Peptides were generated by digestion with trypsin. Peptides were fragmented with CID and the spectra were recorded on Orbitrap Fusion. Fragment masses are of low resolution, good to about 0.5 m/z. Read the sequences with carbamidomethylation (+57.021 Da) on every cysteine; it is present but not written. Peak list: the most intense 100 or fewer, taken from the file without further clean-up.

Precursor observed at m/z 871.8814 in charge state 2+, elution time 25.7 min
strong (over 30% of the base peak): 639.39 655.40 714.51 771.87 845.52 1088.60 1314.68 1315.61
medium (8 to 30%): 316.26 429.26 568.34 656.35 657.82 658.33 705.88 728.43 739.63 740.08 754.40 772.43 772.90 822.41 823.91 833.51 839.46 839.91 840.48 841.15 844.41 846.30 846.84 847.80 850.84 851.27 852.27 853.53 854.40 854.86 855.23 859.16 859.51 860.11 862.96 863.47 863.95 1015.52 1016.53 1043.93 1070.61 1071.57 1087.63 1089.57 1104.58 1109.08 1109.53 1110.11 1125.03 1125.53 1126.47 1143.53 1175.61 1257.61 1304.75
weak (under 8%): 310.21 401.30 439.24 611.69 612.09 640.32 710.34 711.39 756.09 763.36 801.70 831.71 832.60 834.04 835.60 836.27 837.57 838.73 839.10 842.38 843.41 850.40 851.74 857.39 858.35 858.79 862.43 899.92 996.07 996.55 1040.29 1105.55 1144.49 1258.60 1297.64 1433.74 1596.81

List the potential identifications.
{"SLDIGNQM(ox)NVSEEM(diox)K": 0.90}

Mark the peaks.
* 310.21 = y2
* 316.26 = b3
* 401.30 = a4
* 429.26 = b4
* 439.24 = y3
* 568.34 = y4
* 655.40 = y5
* 656.35 = y5 iso1
* 657.82 = y11++
* 711.39 = b7-NH3
* 714.51 = y12++
* 728.43 = b7
* 754.40 = y6
* 771.87 = y13++
* 850.40 = y7-H2O
* 857.39 = b8-H2O
* 862.96 = parent-H2O++
* 1015.52 = y8
* 1016.53 = y8 iso1
* 1070.61 = b10-H2O
* 1071.57 = b10-NH3
* 1088.60 = b10
* 1089.57 = b10 iso1
* 1125.53 = y9-H2O
* 1126.47 = y9-H2O iso1
* 1143.53 = y9
* 1144.49 = y9 iso1
* 1175.61 = b11
* 1257.61 = y10
* 1258.60 = y10 iso1
* 1297.64 = y11-NH3
* 1304.75 = b12
* 1314.68 = y11
* 1315.61 = y11 iso1
* 1433.74 = b13
* 1596.81 = b14

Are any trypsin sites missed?
Missed sites: 0.

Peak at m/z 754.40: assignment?
The ion y6 accounts for m/z 754.40: the last 6 residues (VSEEMK), charge 1+.

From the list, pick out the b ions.
b3, b4, b7, b10, b11, b12, b13 and b14.

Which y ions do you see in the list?
y2, y3, y4, y5, y6, y8, y9, y10, y11, y12 and y13.